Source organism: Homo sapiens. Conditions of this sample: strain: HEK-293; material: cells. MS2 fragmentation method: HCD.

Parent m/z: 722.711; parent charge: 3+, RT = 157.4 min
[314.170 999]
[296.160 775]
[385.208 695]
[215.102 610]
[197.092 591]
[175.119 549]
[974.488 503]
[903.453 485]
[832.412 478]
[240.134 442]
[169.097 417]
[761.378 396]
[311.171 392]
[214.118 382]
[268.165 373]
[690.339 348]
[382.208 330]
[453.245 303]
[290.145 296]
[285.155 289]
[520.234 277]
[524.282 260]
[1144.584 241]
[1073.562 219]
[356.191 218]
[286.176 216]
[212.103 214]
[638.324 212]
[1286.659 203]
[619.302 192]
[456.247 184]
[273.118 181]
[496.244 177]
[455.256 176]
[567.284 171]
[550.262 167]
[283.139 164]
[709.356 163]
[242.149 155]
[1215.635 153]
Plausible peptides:
1. (+42.01)-ATVAANPAAAAAAVAAAAAVTEDR	very strong, 99%
Modified residues: acetylation on the N-terminus
Formula: C91H152N28O33
Monoisotopic mass: 2165.1077 Da
Bond coverage: 17 of 23
Species: Homo sapiens
Residues the ladder does not order: A1-T2, N6-A10, T21-E22
Fragment annotation:
internal PA	169.097
y1	175.119
b2-H2O	197.092
internal NP	212.103
internal AAA	214.118
b2	215.102
internal PAA	240.134
internal VAA	242.149
y2-NH3	273.118
internal ANP	283.139
internal AAAA	285.155
a3	286.176
y2	290.145
b3-H2O	296.160
internal PAAA	311.171
b3	314.170
internal VAAN	356.191
internal PAAAA	382.208
b4	385.208
internal PAAAAA	453.245
b5	456.247
y4	520.234
y5	619.302
y6	690.339
y7	761.378
y8	832.412
y9	903.453
y10	974.488
y11	1073.562
y12	1144.584
y13	1215.635
y14	1286.659